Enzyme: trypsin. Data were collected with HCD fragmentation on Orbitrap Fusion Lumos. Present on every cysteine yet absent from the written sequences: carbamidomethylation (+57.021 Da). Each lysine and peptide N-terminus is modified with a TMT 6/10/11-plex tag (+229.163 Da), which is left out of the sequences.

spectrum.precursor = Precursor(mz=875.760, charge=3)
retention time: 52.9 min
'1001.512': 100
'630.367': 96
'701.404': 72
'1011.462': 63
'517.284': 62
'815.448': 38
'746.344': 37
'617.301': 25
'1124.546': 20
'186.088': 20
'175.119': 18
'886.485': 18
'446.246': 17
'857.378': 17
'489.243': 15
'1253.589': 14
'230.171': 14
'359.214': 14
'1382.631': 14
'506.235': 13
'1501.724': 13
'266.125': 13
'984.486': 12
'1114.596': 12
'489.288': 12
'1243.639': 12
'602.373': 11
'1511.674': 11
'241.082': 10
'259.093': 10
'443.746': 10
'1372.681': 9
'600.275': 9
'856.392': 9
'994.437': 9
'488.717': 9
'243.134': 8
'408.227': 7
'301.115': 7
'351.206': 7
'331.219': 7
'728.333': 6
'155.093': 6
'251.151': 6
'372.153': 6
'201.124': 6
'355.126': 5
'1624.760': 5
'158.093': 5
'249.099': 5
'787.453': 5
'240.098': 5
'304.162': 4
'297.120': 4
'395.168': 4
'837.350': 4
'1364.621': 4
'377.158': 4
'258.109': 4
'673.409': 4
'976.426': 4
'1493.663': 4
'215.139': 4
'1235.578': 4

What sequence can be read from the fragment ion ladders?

Precursor neutral mass is 2624.258 Da (m/z 875.760, charge state 3+).

y series read C-terminus first; origin at water plus a proton (19.018):
y1 175.119: +156.101 = R
y2 304.162: +129.043 = E
y4 489.243: +185.081 = maybe A + N, or G + Q; order not shown
y5 617.301: +128.058 = Q
y6 746.344: +129.043 = E
y8 1011.462: +265.118 = maybe H + Q; order not shown
y9 1124.546: +113.084 = L/I
y10 1253.589: +129.043 = E
y11 1382.631: +129.042 = E
y12 1511.674: +129.043 = E
y13 1624.760: +113.086 = L/I
Between the last y ion and the whole peptide (MH+): 1000.51 = an unread stretch

Take a proton (1.007) as the start and read the b series from the N-terminus:
b1 359.214: +358.207 = E with the terminal +229.16
b2 446.246: +87.032 = S
b3 517.284: +71.038 = A
b4 630.367: +113.083 = L/I
b5 701.404: +71.037 = A
b6 815.448: +114.044 = N
b7 886.485: +71.037 = A
b8 1001.512: +115.027 = D
b9 1114.596: +113.084 = L/I
b10 1243.639: +129.043 = E
b11 1372.681: +129.042 = E
b12 1501.724: +129.043 = E

From these steps alone: ESALANADLEEEL<265.118>EQ<185.081>ER. Leu and Ile weigh the same, so both are written L.

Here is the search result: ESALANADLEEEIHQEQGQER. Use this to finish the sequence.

265.118 = HQ (calculated 265.117)
185.081 = GQ (calculated 185.080)
Total: 2624.252 Da calculated, 2624.258 Da from the precursor.

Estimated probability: 99%
Peak assignments: [(175.119, "y1"), (304.162, "y2"), (489.243, "y4"), (617.301, "y5"), (746.344, "y6"), (1011.462, "y8"), (506.235, "y8 2+"), (1124.546, "y9"), (1253.589, "y10"), (1382.631, "y11"), (1511.674, "y12"), (1624.760, "y13"), (359.214, "b1"), (446.246, "b2"), (517.284, "b3"), (630.367, "b4"), (701.404, "b5"), (815.448, "b6"), (886.485, "b7"), (1001.512, "b8"), (1114.596, "b9"), (1243.639, "b10"), (1372.681, "b11"), (1501.724, "b12"), (158.093, "y1-NH3"), (600.275, "y5-NH3"), (728.333, "y6-H2O"), (856.392, "y7-H2O"), (857.378, "y7-NH3"), (994.437, "y8-NH3"), (1235.578, "y10-H2O"), (1364.621, "y11-H2O"), (1493.663, "y12-H2O"), (984.486, "b8-NH3"), (331.219, "a1"), (489.288, "a3"), (602.373, "a4"), (673.409, "a5"), (787.453, "a6"), (186.088, "internal AN"), (215.139, "internal LE-CO"), (240.098, "internal QE-H2O"), (241.082, "internal EE-H2O"), (243.134, "internal LE"), (251.151, "internal IH"), (258.109, "internal QE"), (259.093, "internal EE"), (266.125, "internal HQ"), (301.115, "internal NAD"), (372.153, "internal ANAD"), (377.158, "internal HQE-H2O"), (395.168, "internal HQE"), (230.171, "cleaved tag")]